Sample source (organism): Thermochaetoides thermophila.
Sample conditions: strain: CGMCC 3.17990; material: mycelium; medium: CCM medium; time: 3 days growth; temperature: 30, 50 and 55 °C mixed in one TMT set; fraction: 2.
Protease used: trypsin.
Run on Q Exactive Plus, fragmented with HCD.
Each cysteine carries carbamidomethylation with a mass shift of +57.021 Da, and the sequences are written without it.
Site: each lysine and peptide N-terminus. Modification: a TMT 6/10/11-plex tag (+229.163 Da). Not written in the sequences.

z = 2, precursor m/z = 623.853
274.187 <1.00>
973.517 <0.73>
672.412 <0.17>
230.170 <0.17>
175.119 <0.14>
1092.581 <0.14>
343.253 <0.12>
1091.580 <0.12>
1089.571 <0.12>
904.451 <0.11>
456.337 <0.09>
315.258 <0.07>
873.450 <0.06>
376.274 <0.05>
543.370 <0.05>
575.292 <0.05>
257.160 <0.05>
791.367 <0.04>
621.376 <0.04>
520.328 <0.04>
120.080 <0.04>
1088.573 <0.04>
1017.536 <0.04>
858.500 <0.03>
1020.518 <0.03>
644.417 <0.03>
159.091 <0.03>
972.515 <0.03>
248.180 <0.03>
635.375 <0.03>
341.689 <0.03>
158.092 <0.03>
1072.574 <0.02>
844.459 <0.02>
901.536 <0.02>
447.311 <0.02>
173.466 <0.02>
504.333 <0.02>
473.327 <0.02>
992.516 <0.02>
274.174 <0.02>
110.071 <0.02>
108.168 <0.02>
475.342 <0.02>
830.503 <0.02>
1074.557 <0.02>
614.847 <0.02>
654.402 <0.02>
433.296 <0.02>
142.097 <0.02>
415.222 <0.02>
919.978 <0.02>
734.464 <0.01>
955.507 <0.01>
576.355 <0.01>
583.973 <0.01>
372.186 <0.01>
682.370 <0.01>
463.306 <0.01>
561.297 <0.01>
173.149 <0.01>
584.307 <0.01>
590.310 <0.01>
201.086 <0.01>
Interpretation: ILSEWDVR, 99%
Molecular formula: C54[13C]4H92N13[15N]O16
Calculated monoisotopic mass: 1245.6920 Da
Intensity explained: 69%
Cleavages seen: 6 of 7
Protein match: aromatic-amino-acid transaminase (CTHT_0057710, G0SCM0)
Residues: 328-335
Precursor neutral mass: 1245.691 Da
Stretches of unproven order: W5-D6
Fragment matches: 158.09 = y1-NH3, 159.09 = Imm-W, 175.12 = y1, 230.17 = tag ion, 257.16 = y2-NH3, 274.19 = y2, 315.26 = a1, 343.25 = b1, 372.19 = y3-NH3, 456.34 = b2, 543.37 = b3, 575.29 = y4, 614.85 = p-H2O²⁺, 644.42 = a4, 654.40 = b4-H2O, 672.41 = b4, 791.37 = y6, 904.45 = y7, 955.51 = b6-H2O, 973.52 = b6